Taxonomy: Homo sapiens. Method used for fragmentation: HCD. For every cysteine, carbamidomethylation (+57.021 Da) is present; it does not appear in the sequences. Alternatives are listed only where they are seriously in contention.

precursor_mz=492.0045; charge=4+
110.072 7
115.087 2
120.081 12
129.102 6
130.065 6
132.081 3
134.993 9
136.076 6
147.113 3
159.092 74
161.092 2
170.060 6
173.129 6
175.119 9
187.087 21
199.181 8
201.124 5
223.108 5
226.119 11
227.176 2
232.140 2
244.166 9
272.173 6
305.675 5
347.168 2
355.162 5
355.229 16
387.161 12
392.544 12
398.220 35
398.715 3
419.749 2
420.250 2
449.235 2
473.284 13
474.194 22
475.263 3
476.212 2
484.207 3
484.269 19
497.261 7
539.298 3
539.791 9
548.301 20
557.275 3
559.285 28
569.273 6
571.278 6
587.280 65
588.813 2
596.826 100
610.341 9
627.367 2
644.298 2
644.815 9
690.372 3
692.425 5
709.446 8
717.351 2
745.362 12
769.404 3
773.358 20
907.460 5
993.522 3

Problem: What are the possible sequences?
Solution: RDDSIWPQEEPAIRPR - 99%

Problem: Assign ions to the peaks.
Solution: [(159.092, "imm W"), (173.129, "int. SI-28"), (175.119, "y1"), (201.124, "int. SI"), (226.119, "int. PQ"), (272.173, "y2"), (355.162, "int. PQE"), (355.229, "y6^2+"), (387.161, "b3"), (398.220, "y10^3+"), (419.749, "y7^2+"), (420.250, "y7^2+ iso1"), (474.194, "b4"), (475.263, "y8-18^2+"), (484.207, "int. PQEE"), (484.269, "y8^2+"), (539.298, "y9-18^2+"), (539.791, "y9-17^2+"), (548.301, "y9^2+"), (559.285, "a5"), (569.273, "b5-18"), (587.280, "b5"), (596.826, "y10^2+"), (692.425, "y6-17"), (709.446, "y6"), (745.362, "a6"), (773.358, "b6")]

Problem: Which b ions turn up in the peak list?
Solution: b3, b4, b5 and b6.